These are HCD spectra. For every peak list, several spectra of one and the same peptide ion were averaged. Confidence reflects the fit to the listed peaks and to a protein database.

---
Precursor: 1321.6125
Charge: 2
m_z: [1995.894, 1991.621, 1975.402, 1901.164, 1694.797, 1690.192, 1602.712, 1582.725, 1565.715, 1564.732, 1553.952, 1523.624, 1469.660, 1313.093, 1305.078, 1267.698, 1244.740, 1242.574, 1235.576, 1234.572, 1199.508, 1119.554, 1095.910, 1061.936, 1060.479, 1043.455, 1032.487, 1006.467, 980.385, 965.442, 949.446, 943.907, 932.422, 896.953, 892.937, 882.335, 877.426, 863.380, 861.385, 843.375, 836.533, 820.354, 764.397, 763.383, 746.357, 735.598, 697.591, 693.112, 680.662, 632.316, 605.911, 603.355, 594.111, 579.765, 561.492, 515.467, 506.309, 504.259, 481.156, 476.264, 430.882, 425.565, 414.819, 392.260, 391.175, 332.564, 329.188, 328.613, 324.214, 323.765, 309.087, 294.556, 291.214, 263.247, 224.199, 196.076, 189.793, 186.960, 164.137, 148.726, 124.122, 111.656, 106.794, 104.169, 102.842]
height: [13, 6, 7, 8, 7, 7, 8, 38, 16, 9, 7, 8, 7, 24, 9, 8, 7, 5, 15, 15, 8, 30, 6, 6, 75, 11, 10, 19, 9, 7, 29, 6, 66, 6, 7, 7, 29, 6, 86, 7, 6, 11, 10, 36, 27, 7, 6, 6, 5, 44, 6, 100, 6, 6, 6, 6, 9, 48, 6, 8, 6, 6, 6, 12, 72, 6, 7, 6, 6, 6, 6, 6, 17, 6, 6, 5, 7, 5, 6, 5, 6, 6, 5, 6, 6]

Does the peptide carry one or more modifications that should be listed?
Yes, this peptide carries an iTRAQ 4-plex tag on the N-terminus, carbamidomethylation on C16 and an iTRAQ 4-plex tag on K20.

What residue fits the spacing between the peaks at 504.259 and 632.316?
Difference 128.057, in line with glutamine (Q) (residue mass 128.059).

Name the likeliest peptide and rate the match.
#1 [iTRAQ4plex]-MDIQNDAQPNHDLENC[Carbamidomethyl]PNTK[iTRAQ4plex] | 99%

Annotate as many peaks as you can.
* 291.21 = y1 +K[iTRAQ4plex]
* 392.26 = y2 +T
* 603.36 = y4 +PN
* 763.38 = y5 +C[Carbamidomethyl]
* 877.43 = y6 +N
* 1006.47 = y7 +E
* 1119.55 = y8 +L
* 1234.57 = y9 +D
* 1582.73 = y12 +PNH
* 391.18 = b2 +[iTRAQ4plex]-MD
* 504.26 = b3 +I
* 632.32 = b4 +Q
* 746.36 = b5 +N
* 861.39 = b6 +D
* 932.42 = b7 +A
* 1060.48 = b8 +Q
* 1564.73 = y12-H2O
* 1565.72 = y12-NH3
* 843.38 = b6-H2O
* 1043.46 = b8-NH3
* 476.26 = a3
* 1032.49 = a8
* 1313.09 = parent-NH3^2+
* 764.40 = y5 iso1
* 1235.58 = y9 iso1

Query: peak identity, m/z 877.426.
m/z 877.426 corresponds to y6, i.e. the last 6 residues (NCPNTK), charge 1+.

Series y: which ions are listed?
y1, y2, y4, y5, y6, y7, y8, y9 and y12.